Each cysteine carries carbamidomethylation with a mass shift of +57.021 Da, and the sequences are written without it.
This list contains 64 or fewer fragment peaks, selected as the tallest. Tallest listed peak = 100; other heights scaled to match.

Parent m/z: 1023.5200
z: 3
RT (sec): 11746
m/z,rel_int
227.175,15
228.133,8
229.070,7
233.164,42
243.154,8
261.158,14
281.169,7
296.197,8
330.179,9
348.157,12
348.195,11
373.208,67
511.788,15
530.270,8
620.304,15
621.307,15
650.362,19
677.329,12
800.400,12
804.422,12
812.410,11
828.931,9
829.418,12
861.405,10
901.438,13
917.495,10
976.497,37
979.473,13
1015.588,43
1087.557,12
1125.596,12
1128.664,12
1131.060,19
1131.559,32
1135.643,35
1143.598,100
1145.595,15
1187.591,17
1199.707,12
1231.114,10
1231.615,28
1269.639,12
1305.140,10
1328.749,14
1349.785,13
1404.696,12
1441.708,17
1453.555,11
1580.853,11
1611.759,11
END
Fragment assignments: 373.208 = y3 +PEK; 812.410 = y7; 511.788 = y9++ +PI; 1135.643 = y10 +I; 1349.785 = y12 +TL; 1087.557 = y19++; 1131.060 = y20++ +S; 1187.591 = y21++ +L; 1231.114 = y22++ +S; 1404.696 = y25++ +SLM[Oxidation]; 261.158 = b2 +FI; 348.195 = b3 +S; 330.179 = b3-H2O; 677.329 = b6-H2O; 233.164 = a2; 348.157 = SLM[Oxidation] internal; 650.362 = PIRPAD internal; 1131.559 = y20++ 13C; 1231.615 = y22++ 13C
Top hit: FISLM[Oxidation]SLSSDGCIYETLIPIRPADPEK (prob. 90%)
Monoisotopic mass: 3067.5246 Da | Mass error: +4.4 ppm | Taxon: Homo sapiens | Precursor neutral mass: 3067.538 Da
Likely co-fragmented peptide: LLPDHTYSVVSGGDPLCIPELTWEQLK (3+, m/z 1023.19): 227.175 = b2; 804.422 = y6; 1125.596 = b10; 1143.598 = y9; 1269.639 = b12

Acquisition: Sample from Homo sapiens. Recorded for this sample: material: cultured cells; medium: RPMI 1640 with 10% fetal calf serum. Proteolysis was carried out with trypsin. Fragmentation method: HCD.